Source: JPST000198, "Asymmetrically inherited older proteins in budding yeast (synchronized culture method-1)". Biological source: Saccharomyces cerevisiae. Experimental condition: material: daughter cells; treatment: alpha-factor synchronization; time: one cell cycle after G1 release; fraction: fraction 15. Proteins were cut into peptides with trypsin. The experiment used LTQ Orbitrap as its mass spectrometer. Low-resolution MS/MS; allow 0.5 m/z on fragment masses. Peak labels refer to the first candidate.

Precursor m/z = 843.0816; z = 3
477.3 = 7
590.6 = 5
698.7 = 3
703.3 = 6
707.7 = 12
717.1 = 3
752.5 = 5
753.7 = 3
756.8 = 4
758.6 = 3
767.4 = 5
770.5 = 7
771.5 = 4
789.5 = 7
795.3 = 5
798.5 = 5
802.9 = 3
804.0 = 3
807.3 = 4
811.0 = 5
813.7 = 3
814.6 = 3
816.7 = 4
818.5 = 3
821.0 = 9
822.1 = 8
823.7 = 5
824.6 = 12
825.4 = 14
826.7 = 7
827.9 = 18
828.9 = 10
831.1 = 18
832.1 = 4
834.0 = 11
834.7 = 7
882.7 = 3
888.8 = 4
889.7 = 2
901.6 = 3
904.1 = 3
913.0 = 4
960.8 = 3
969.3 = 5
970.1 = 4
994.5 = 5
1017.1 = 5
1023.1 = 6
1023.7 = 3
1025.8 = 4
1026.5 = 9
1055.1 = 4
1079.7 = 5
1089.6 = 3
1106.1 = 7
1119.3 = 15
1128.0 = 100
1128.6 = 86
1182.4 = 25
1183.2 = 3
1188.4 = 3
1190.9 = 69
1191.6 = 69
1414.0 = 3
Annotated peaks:
| m/z | ion |
|---|---|
| 477.3 | y4 |
| 703.3 | y6 |
| 767.4 | b14++ |
| 770.5 | b8 |
| 771.5 | b8 isotope |
| 811.0 | y13++ |
| 913.0 | b16++ |
| 994.5 | y8 |
| 1023.1 | y17++ |
| 1079.7 | y18++ |
| 1106.1 | b19++ |
| 1119.3 | y19-H2O++ |
| 1128.0 | y19++ |
| 1190.9 | b21++ |
Best candidate: SGQPLTDAHYQSFTYQILC(+57.02)GLK
Est. probability: 99%
PTMs: carbamidomethylation on C19
Precursor error: +0.7 ppm
Bond coverage: 10 of 21
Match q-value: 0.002
Protein: Mitogen-activated protein kinase SLT2/MPK1 (SLT2, Q00772)
Protein's organism: Saccharomyces cerevisiae